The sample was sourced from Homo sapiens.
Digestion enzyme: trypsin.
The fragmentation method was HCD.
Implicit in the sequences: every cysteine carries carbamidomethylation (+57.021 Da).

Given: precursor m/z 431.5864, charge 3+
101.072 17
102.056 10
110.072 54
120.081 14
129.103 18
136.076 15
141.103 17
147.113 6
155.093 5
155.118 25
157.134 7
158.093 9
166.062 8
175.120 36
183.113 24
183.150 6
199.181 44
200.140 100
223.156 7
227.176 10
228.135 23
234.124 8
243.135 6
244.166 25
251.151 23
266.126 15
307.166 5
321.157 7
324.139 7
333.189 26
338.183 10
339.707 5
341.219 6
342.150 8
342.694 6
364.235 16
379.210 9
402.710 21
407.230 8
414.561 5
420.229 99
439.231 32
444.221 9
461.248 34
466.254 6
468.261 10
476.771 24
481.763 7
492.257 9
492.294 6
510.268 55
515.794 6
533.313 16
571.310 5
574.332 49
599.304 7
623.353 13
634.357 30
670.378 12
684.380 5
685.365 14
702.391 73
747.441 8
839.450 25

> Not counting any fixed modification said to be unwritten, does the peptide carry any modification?
No, none to report.

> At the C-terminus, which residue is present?
R = arginine.

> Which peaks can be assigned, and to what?
- imm(Q), 101.072
- imm(H), 110.072
- y1-NH3, 158.093
- y1, 175.120
- internal IL-CO, 199.181
- a2, 200.140
- internal LH-CO, 223.156
- internal IL, 227.176
- b2, 228.135
- internal LH, 251.151
- internal HQ, 266.126
- y3, 333.189
- b3, 341.219
- y6-H2O++, 342.694
- internal LLH, 364.235
- internal LHQ, 379.210
- y7++, 420.229
- y4-NH3, 444.221
- y4, 461.248
- y8-NH3++, 468.261
- y8++, 476.771
- internal LLHQ, 492.294
- b9-NH3++, 515.794
- y9++, 533.313
- y5, 574.332
- y6-H2O, 684.380
- y6-NH3, 685.365
- y6, 702.391
- y7, 839.450

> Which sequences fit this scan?
NILLHQLQSAR
ID confidence: confident

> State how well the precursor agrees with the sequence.
Referenced to the computed m/z of 431.5860, the error is +1.0 ppm.

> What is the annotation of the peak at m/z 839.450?
You are looking at y7 at m/z 839.450, which corresponds to the last 7 residues (HQLQSAR), charge 1+.

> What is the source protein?
2'-5'-oligoadenylate synthase 2 (OAS2, P29728), residues 278 to 288.

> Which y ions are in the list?
y1, y3, y4, y5, y6, y7, y8 and y9.